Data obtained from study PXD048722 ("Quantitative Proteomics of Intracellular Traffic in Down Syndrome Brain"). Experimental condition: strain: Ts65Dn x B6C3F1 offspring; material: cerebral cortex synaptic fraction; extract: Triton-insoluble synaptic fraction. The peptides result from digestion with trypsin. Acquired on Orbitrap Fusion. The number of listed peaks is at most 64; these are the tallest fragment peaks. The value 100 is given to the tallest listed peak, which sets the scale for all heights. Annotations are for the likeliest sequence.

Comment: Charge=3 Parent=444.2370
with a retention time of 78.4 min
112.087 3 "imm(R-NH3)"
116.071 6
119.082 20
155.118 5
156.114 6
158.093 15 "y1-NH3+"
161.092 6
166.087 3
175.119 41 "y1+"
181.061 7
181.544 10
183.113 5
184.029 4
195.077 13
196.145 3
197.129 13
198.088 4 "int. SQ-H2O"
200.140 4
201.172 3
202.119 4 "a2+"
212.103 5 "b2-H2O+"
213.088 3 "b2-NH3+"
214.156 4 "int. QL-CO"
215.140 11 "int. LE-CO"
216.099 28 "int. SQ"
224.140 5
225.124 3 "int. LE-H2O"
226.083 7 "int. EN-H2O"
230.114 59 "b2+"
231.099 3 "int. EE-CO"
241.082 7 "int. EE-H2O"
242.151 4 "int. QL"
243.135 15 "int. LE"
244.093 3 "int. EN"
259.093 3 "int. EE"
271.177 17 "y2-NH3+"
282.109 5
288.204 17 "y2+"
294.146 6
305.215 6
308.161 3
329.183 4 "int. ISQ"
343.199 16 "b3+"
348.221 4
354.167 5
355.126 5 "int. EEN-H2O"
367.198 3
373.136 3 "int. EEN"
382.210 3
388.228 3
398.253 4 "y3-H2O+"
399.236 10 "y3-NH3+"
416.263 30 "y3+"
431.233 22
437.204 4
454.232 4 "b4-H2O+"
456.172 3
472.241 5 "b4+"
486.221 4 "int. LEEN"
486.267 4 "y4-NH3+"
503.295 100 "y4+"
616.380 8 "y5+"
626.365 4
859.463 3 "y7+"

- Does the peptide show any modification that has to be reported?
  Nope.

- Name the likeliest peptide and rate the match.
  1) TQLEENISQLR (99%)